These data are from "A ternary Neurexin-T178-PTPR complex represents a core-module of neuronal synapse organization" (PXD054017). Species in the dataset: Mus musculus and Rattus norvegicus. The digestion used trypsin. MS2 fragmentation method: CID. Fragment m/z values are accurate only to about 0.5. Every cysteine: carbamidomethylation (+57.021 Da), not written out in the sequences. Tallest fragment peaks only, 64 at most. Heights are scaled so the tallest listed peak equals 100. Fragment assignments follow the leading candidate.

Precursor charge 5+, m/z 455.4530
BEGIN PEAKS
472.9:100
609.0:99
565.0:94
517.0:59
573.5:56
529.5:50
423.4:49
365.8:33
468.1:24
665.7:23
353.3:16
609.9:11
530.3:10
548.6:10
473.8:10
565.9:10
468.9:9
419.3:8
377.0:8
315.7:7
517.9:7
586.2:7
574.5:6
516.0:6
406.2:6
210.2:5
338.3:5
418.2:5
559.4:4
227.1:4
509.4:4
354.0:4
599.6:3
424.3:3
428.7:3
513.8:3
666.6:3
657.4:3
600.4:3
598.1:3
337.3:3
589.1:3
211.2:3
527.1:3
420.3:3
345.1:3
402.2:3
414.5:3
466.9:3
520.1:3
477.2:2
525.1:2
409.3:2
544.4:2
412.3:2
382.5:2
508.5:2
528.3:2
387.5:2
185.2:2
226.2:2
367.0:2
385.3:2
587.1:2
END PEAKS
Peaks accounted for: b4-17 (353.3); y6^2 (365.8); y7^2 (423.4); b9^2 (468.1); y8^2 (472.9); b10^2 (517.0); y9^2 (529.5); y10^2 (565.0); b11^2 (573.5); b12^2 (609.0); b13^2 (665.7)
Leading candidate: KVAAGHELQ[Deamidated]PLAIVDQRPSSR
Confidence: fair
Observed mass: 2272.229 Da